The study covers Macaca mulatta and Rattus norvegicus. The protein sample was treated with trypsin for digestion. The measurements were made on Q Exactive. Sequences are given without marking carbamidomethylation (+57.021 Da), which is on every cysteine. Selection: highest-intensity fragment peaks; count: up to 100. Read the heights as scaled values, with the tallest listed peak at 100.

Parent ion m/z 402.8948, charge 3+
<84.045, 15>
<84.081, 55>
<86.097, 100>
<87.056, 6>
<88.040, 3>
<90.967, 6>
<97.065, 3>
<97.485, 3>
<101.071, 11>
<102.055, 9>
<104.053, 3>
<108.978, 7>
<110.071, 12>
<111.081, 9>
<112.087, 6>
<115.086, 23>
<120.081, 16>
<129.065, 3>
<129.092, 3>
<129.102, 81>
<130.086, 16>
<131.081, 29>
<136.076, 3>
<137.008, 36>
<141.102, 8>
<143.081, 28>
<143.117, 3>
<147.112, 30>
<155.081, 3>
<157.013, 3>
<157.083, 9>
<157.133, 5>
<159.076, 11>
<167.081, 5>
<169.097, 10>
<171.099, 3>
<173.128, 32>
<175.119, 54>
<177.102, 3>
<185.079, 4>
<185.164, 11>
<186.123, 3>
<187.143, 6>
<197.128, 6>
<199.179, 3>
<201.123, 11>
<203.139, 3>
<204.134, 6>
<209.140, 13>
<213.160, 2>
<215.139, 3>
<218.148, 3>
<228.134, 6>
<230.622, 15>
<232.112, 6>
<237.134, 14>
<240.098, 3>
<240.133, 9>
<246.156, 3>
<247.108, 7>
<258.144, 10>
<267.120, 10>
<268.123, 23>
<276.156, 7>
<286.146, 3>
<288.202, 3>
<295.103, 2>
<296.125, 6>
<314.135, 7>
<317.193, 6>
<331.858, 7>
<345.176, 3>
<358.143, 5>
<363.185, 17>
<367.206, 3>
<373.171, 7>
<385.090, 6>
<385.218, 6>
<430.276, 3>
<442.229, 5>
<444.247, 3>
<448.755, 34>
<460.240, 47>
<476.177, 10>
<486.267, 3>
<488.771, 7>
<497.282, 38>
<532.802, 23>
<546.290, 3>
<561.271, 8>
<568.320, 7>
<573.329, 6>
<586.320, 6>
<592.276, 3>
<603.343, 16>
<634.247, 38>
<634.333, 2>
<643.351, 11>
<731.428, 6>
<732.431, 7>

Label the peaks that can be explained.
y1+ 175.119, y7+ 643.351, y9++ 448.755, y10++ 497.282, y10+++ 331.858, y11++ 532.802, y12++ 568.320, b2+ 143.081, y10-NH3++ 488.771, a2+ 115.086, a3+ 186.123, imm. R-NH3 112.087

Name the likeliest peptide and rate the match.
AAAPPRPGGASVR
Match confidence: 0.99
Other contenders: none